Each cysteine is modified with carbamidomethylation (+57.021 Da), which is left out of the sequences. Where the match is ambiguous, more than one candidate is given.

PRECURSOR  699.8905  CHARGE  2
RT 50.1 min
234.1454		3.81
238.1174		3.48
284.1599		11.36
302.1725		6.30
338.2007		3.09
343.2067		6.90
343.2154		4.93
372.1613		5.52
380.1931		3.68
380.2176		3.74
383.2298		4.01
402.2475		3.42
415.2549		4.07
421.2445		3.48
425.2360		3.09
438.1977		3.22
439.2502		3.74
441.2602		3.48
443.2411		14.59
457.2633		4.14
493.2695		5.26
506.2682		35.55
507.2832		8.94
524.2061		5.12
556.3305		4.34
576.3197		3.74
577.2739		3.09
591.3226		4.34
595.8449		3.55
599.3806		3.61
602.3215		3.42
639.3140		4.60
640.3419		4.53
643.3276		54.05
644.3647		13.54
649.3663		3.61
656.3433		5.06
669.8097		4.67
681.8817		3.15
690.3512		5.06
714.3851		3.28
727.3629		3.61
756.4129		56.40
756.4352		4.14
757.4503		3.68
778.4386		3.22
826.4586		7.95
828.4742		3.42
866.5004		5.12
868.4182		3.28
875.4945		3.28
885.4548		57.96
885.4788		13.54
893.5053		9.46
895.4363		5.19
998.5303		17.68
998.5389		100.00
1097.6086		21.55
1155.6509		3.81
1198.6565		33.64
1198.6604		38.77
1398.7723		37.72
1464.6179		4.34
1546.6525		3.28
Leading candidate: TVTVLELHYAPR, 99%
Mods: none
Precursor error: -0.2 ppm
Intensity explained: 63%
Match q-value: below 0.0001
Neutral mass: 1397.766 Da
Order taken from the database: A10-R12
Fragment annotation:
* 284.1599 = b3-18
* 302.1725 = b3
* 343.2067 = y3
* 380.1931 = internal ELH
* 383.2298 = b4-18
* 506.2682 = y4
* 591.3226 = y10-17^2
* 643.3276 = y5
* 649.3663 = y11^2
* 756.4129 = y6
* 868.4182 = y7-17
* 875.4945 = b8-18
* 885.4548 = y7
* 893.5053 = b8
* 998.5389 = y8
* 1097.6086 = y9
* 1198.6565 = y10
* 1398.7723 = precursor

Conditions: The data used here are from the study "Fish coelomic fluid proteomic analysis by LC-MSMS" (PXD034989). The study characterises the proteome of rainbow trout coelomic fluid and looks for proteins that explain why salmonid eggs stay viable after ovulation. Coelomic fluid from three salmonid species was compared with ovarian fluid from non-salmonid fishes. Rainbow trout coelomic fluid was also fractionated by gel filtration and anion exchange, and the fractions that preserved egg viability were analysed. The digesting enzyme was trypsin. MS/MS acquired on timsTOF Pro.